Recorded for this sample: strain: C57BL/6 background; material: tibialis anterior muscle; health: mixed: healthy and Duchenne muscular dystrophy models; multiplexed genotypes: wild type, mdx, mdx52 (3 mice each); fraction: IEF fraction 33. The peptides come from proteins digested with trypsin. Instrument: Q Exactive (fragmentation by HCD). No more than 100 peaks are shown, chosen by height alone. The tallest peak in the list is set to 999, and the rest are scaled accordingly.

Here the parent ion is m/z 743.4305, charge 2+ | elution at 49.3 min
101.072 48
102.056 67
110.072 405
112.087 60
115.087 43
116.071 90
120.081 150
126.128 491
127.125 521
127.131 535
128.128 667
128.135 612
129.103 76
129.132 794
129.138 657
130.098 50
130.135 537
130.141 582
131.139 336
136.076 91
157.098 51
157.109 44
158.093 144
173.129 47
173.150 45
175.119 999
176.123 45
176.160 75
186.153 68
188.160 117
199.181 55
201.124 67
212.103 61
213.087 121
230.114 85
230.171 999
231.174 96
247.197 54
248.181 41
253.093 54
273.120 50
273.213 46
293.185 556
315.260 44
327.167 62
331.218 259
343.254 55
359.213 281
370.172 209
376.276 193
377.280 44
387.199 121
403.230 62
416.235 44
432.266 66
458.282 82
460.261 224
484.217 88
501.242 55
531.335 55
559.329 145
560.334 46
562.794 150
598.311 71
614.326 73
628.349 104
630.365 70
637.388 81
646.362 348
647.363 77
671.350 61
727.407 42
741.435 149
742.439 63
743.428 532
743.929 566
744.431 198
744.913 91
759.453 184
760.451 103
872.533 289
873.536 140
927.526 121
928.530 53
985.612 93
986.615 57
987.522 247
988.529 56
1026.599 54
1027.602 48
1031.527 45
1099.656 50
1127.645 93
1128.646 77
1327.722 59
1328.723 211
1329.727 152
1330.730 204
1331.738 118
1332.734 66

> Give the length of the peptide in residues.
11 residues long.

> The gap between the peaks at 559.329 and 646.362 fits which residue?
The step is 87.033; serine (S) has residue mass 87.032 and matches it.

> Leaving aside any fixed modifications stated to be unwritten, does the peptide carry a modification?
Yes. Modification list: a TMT 6/10/11-plex tag on the N-terminus.

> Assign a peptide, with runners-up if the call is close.
(tmt)-ETVSILLNPDR, almost certain, 99%

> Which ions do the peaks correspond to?
102.056 imm. E
112.087 imm. R-NH3
126.128 tag reporter
127.125 tag reporter
127.131 tag reporter
128.128 tag reporter
128.135 tag reporter
129.132 tag reporter
129.138 tag reporter
130.135 tag reporter
130.141 tag reporter
131.139 tag reporter
157.109 y1-H2O
158.093 y1-NH3
173.129 internal TV-CO
175.119 y1
176.123 y1 M+1
201.124 internal TV
212.103 internal NP
213.087 internal PD
230.171 whole tag
231.174 whole tag M+1
273.120 y2-NH3
331.218 a1
359.213 b1
370.172 y3-NH3
387.199 y3
432.266 a2
460.261 b2
484.217 y4-NH3
501.242 y4
531.335 a3
559.329 b3
560.334 b3 M+1
614.326 y5
628.349 b4-H2O
646.362 b4
647.363 b4 M+1
727.407 y6
741.435 b5-H2O
742.439 b5-H2O M+1
743.428 p^2+
743.929 p^2+ M+1
744.431 p^2+ M+2
872.533 b6
873.536 b6 M+1
927.526 y8
928.530 y8 M+1
985.612 b7
986.615 b7 M+1
1026.599 y9
1027.602 y9 M+1
1099.656 b8
1127.645 y10
1128.646 y10 M+1

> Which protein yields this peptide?
Short transient receptor potential channel 4-associated protein (Trpc4ap, Q9JLV2), residues 763 to 773.